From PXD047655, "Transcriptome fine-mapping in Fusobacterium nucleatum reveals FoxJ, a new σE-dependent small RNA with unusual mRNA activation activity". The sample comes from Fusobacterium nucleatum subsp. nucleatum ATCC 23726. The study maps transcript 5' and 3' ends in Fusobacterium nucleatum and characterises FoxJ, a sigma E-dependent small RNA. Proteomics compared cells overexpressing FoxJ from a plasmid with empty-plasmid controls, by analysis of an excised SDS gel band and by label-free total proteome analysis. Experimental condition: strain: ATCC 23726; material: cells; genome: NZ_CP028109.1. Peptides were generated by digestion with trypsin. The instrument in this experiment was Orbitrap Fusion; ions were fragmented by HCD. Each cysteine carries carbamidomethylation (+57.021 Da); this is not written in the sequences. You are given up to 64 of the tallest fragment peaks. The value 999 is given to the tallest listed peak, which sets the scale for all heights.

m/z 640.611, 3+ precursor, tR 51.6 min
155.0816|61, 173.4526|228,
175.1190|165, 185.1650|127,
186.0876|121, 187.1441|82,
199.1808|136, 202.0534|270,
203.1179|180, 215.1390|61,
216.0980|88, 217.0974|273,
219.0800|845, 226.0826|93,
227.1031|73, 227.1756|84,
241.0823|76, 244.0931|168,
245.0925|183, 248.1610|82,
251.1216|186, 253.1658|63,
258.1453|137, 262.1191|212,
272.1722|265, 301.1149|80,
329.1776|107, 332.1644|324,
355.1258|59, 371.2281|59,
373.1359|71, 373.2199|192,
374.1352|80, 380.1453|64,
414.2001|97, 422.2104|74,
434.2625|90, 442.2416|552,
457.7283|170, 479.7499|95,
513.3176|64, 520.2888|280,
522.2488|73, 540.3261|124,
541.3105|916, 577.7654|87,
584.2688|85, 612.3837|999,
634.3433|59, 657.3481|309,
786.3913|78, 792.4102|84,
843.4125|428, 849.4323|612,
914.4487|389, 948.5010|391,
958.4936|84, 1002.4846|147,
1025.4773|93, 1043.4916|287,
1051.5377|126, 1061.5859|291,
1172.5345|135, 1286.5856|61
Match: FNEENNEEAGEHFTPR, very strong
PTMs: none | Elemental formula: C81H114N24O31 | Calculated mass: 1918.8082 Da | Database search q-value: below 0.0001 | Source protein: site-specific DNA-methyltransferase (adenine-specific) (hsdM, D5RDS5) | Location: 188-203 | Organism: Fusobacterium nucleatum | Precursor neutral mass: 1918.811 Da | Order taken from the database: F1-N2, E3-N5
Matched peaks: 175.1190 (y1); 272.1722 (y2); 373.2199 (y3); 520.2888 (y4); 657.3481 (y5); 329.1776 (y5^2); 786.3913 (y6); 843.4125 (y7); 422.2104 (y7^2); 914.4487 (y8); 457.7283 (y8^2); 1043.4916 (y9); 522.2488 (y9^2); 1172.5345 (y10); 1286.5856 (y11); 262.1191 (b2); 1025.4773 (y9-H2O); 577.7654 (y10-H2O^2); 245.0925 (b2-NH3); 374.1352 (b3-NH3); 355.1258 (int. NEE-H2O); 373.1359 (int. NEE)